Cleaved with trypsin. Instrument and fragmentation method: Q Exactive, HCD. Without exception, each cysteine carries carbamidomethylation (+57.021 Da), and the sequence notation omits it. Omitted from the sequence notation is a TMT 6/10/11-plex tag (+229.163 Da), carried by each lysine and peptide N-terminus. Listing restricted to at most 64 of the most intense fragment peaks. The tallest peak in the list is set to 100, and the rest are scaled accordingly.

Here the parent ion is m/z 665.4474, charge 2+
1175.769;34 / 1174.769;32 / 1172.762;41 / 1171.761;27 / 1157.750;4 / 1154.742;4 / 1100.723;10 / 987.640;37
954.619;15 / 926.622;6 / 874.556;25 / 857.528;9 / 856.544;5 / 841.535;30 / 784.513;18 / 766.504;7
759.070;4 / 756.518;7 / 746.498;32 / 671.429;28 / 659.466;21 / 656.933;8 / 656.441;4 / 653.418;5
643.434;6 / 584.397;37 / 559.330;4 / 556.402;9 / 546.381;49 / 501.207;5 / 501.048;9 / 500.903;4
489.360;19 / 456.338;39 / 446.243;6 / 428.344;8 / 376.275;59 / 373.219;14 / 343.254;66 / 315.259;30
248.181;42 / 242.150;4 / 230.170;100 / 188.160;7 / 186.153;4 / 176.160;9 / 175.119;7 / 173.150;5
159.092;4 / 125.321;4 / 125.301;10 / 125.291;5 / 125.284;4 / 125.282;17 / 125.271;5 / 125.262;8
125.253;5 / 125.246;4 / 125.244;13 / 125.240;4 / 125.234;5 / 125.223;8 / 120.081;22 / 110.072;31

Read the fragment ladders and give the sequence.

The neutral mass of the precursor (m/z 665.4474, 2+) is 1328.880 Da.

The y series goes from the C-terminus, and its starting value is water plus a proton (19.018):
y1 376.275: +357.257 = K(+229.16)
y2 489.360: +113.085 = L/I
y3 546.381: +57.021 = G
y4 659.466: +113.085 = L/I
y5 746.498: +87.032 = S
y6 874.556: +128.058 = Q
y7 987.640: +113.084 = L/I
From the final y ion to the whole peptide (MH+): 342.25 = L/I with the terminal +229.16

The b series is read from the N-terminus and starts from a proton (1.007):
b1 343.254: +342.247 = L/I with the terminal +229.16
b2 456.338: +113.084 = L/I
b3 584.397: +128.059 = Q
b4 671.429: +87.032 = S
b5 784.513: +113.084 = L/I
b6 841.535: +57.022 = G
b7 954.619: +113.084 = L/I
Remainder from the last b ion to MH+ minus water: 357.26 = K(+229.16)

Sequence matched: LLQSLGIK (theoretical mass 1328.880 Da). Caveat: nothing in these steps tells L from I.

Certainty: firm, 99%
Fragment matches:
230.170  intact tag
242.150  int. LQ
315.259  a1
343.254  b1
376.275  y1
428.344  a2
456.338  b2
489.360  y2
546.381  y3
556.402  a3
584.397  b3
643.434  a4
653.418  b4-H2O
656.441  p-H2O^2+
656.933  p-NH3^2+
659.466  y4
671.429  b4
746.498  y5
756.518  a5
766.504  b5-H2O
784.513  b5
841.535  b6
856.544  y6-H2O
857.528  y6-NH3
874.556  y6
926.622  a7
954.619  b7
987.640  y7